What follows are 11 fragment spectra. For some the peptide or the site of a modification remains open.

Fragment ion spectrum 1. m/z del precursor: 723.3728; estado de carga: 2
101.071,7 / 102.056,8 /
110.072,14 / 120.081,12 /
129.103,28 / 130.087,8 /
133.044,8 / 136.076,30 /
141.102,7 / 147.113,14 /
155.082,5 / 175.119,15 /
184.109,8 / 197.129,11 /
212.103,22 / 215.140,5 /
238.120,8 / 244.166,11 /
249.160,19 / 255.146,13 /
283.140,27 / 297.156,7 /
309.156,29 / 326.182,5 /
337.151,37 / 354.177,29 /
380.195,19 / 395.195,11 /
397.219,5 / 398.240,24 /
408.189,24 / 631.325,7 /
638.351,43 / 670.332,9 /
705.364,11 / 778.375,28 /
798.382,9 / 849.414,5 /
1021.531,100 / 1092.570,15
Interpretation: (cam)-GPAAAPGAASPPAEPK
P(correct): 0.35
Competing matches: other, 0.65
Observed mass: 1444.731 Da
Annotation: y11 at 1021.531, y6 at 638.351, b4 at 354.177, y1-H2O at 129.103, b3 at 283.140, b2 at 212.103, y12 at 1092.570, y1 at 147.113, a3 at 255.146, PPAE internal at 395.195, y2 at 244.166, a2 at 184.109, y1-NH3 at 130.087, E immonium at 102.056, AAPG internal at 297.156, a4 at 326.182, PG internal at 155.082

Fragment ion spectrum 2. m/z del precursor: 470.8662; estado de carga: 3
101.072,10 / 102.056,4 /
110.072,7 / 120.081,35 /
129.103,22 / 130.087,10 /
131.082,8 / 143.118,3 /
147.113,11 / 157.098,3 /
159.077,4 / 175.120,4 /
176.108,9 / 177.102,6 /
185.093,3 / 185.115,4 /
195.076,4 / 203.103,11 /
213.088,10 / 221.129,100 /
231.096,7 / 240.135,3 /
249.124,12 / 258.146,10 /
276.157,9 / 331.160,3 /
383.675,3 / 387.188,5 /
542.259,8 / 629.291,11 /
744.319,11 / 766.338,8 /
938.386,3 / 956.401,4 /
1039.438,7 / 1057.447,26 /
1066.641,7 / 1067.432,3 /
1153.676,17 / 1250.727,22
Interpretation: TFTEM(cam)DSHEEK
P(correct): 0.55
Competing matches: (cam)-TFTEMDSHEEK, 0.10; TFTE(cam)MDSHEEK, 0.05; other, 0.30
Same sequence; the site is what is uncertain.
Observed mass: 1409.577 Da
Annotation for the first candidate: a2 at 221.129, F immonium at 120.081, y1-H2O at 129.103, b2 at 249.124, y1 at 147.113, y6 at 744.319, y3²⁺ at 203.103, y5 at 629.291, y2-H2O at 258.146, y1-NH3 at 130.087, TE-H2O internal at 213.088, y2 at 276.157, y4 at 542.259, H immonium at 110.072, TE internal at 231.096, y3-H2O at 387.188, E immonium at 102.056

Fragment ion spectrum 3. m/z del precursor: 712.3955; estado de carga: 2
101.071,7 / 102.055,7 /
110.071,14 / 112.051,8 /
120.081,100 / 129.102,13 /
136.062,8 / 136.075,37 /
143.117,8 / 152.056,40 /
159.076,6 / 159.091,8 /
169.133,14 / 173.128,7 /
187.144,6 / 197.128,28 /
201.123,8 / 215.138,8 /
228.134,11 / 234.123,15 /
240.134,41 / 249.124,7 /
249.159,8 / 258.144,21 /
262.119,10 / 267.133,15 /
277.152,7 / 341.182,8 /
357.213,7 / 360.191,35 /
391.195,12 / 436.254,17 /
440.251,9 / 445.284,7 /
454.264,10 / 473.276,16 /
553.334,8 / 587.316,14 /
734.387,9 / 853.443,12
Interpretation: ASVVTLPVYLNFT
P(correct): 0.85
Competing matches: other, 0.15
Observed mass: 1422.776 Da | Specificity: one end was not made by the enzyme
Annotation: F immonium at 120.081, b3-H2O at 240.134, Y immonium at 136.075, PVY internal at 360.191, PV internal at 197.128, b3 at 258.144, LPVY internal at 473.276, y2 at 267.133, NF-CO internal at 234.123, PV-CO internal at 169.133, PVYLN internal at 587.316, y7 at 853.443, YLN internal at 391.195, LN internal at 228.134, NF internal at 262.119, b5-H2O at 440.251, PVYLNF internal at 734.387, b6-H2O at 553.334, VT internal at 201.123, TL internal at 215.138, YL-CO internal at 249.159, b4 at 357.213, y2-H2O at 249.124, VT-CO internal at 173.128, y1-H2O at 102.055, YL internal at 277.152, b2 at 159.076, TL-CO internal at 187.144

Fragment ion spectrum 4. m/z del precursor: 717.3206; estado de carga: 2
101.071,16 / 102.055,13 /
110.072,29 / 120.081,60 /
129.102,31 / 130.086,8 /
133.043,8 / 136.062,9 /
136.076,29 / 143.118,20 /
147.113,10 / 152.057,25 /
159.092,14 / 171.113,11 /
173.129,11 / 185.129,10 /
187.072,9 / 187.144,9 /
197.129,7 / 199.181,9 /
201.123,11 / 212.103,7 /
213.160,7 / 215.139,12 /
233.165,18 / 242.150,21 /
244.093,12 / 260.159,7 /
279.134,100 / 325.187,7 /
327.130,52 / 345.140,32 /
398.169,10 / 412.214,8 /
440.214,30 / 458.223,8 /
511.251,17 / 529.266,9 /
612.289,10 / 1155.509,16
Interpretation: no peptide assigned
Observed mass: 1432.627 Da

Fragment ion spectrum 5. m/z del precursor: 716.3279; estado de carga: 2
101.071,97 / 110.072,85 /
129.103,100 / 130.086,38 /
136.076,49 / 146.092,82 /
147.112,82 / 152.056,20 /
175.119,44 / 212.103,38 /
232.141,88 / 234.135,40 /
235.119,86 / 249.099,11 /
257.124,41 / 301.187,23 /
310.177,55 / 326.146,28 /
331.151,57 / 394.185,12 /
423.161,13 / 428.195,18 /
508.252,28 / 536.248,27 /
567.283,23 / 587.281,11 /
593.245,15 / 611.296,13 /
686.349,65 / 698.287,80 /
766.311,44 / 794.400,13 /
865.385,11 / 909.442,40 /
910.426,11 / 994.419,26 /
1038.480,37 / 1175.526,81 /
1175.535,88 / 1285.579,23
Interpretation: (cam)-AQHEDQVEQYK
P(correct): 0.70
Competing matches: other, 0.30
Observed mass: 1430.641 Da
Annotation: y1-H2O at 129.103, a1 at 101.071, y9 at 1175.535, H immonium at 110.072, y1 at 147.112, y2 at 310.177, Y immonium at 136.076, b6 at 766.311, b2 at 257.124, y7 at 909.442, y1-NH3 at 130.086, y8 at 1038.480, b8 at 994.419, y4 at 567.283, y10-H2O at 1285.579, y6 at 794.400, b3 at 394.185, b7 at 865.385

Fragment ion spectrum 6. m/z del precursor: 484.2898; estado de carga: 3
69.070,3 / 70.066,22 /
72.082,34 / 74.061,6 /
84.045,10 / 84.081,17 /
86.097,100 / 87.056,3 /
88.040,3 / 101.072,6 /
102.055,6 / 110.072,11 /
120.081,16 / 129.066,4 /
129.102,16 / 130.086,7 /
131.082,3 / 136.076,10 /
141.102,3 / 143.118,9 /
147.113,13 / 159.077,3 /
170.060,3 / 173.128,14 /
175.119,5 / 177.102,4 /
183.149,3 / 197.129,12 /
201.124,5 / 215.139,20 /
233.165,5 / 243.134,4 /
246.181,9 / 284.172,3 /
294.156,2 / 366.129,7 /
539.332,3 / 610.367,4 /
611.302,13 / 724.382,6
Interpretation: no confident match
Observed mass: 1449.848 Da

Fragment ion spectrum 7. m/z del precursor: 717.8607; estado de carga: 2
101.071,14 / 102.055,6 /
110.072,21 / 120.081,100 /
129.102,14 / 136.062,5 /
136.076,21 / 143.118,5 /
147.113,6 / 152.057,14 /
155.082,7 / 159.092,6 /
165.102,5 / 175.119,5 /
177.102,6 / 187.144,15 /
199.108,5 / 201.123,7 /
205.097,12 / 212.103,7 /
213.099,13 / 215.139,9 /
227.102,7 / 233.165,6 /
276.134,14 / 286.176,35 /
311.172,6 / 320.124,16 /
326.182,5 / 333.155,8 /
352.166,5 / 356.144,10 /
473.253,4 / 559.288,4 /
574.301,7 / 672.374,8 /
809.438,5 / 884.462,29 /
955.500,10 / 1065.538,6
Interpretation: FGFQAPNVTFLHG
P(correct): 0.99
Observed mass: 1433.707 Da | Specificity: one end was not made by the enzyme
Annotation: F immonium at 120.081, y8 at 884.462, H immonium at 110.072, Q immonium at 101.071, FQ internal at 276.134, y2 at 213.099, b2 at 205.097, y9 at 955.500, PNVTFL internal at 672.374, GFQ internal at 333.155, PN internal at 212.103, y5 at 574.301, VT internal at 201.123, y10-H2O at 1065.538, a2 at 177.102, PNV internal at 311.172, b3 at 352.166, y3 at 326.182, PNVTF internal at 559.288, y4 at 473.253

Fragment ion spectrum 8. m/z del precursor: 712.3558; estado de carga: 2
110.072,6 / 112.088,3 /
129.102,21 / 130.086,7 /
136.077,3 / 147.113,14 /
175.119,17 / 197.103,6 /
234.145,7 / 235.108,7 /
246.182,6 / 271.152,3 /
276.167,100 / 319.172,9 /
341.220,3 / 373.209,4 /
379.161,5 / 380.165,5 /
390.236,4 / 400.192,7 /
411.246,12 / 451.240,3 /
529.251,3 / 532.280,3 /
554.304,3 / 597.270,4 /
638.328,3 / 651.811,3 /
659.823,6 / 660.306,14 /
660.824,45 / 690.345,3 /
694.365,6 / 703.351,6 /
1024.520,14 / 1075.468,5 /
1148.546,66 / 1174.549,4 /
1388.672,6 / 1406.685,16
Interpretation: (cam)-GREPGAHSALDTR
P(correct): 0.30
Competing matches: GRE(cam)PGAHSALDTR, 0.10; other, 0.60
Same sequence; the site is what is uncertain.
Observed mass: 1422.697 Da
Annotation for the first candidate: y2 at 276.167, b11 at 1148.546, y1 at 175.119, y10 at 1024.520, b3 at 400.192, H immonium at 110.072, p-H2O²⁺ at 703.351, R-NH3 immonium at 112.088, b2 at 271.152

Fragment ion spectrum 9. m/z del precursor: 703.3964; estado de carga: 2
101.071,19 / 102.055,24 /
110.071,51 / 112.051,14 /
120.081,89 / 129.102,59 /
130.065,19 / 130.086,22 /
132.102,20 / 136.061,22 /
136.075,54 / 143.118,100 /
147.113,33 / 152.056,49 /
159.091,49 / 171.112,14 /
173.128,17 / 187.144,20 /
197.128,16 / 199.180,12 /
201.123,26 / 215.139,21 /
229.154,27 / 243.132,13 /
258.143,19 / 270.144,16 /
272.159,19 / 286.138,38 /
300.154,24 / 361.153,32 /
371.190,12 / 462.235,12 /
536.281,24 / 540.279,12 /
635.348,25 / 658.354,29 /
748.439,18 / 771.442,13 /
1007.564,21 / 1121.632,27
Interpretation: (cam)-LDLHVIPVWEK
P(correct): 0.80
Competing matches: LD(cam)LHVIPVWEK, 0.05; other, 0.15
Same sequence; the site is what is uncertain.
Observed mass: 1404.778 Da
Annotation for the first candidate: a1 at 143.118, y1-H2O at 129.102, H immonium at 110.071, W immonium at 159.091, b2 at 286.138, y1 at 147.113, y5 at 658.354, b5 at 635.348, b4 at 536.281, E immonium at 102.055, y1-NH3 at 130.086, y8 at 1007.564, a2 at 258.143, b6 at 748.439, PV internal at 197.128, b1 at 171.112, y6 at 771.442, y3 at 462.235

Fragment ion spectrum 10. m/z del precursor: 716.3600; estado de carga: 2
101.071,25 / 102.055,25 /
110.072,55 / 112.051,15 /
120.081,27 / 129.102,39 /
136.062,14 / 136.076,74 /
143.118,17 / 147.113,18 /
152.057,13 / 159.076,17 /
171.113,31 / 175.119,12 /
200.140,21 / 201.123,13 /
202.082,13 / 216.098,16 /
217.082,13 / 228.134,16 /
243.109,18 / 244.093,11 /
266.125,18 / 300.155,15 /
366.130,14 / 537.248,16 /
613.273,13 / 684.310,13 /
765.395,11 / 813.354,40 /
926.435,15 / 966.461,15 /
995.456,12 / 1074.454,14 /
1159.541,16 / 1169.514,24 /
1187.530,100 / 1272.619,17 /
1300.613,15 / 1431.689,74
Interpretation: LGETYKDHENII
P(correct): 0.40
Competing matches: other, 0.60
Observed mass: 1430.705 Da
Annotation: b10 at 1187.530, Y immonium at 136.076, H immonium at 110.072, b2 at 171.113, E immonium at 102.055, b10-H2O at 1169.514, a11 at 1272.619, a2 at 143.118, a10 at 1159.541, b9²⁺ at 537.248, b3 at 300.155, b8-H2O at 926.435, b11 at 1300.613

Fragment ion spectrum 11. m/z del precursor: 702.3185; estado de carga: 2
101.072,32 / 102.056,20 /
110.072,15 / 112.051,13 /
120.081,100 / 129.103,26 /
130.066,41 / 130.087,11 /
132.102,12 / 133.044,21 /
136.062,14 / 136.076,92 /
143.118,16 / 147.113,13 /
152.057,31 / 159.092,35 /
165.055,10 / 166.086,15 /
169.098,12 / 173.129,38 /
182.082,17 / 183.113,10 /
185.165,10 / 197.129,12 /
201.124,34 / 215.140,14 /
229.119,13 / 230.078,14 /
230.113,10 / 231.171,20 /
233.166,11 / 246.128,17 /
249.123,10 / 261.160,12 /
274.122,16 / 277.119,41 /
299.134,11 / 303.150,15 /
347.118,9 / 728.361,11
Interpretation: STQFEYAWC(cam)LV
P(correct): 0.45
Competing matches: other, 0.55
Observed mass: 1402.622 Da
Annotation: F immonium at 120.081, Y immonium at 136.076, W immonium at 159.092, Q immonium at 101.072, C(cam) immonium at 133.044, y2 at 231.171, E immonium at 102.056, b3-H2O at 299.134

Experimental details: In terms of species, the sample is from Mus musculus. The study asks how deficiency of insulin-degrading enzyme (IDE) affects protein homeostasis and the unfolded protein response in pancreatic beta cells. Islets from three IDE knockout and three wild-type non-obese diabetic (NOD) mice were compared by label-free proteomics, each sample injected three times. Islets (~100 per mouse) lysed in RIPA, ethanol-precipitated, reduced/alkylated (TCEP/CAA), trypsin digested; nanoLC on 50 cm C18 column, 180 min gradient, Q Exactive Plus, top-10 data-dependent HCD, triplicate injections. Protease: trypsin. Charge deconvolution was applied to those fragments whose charge was readable.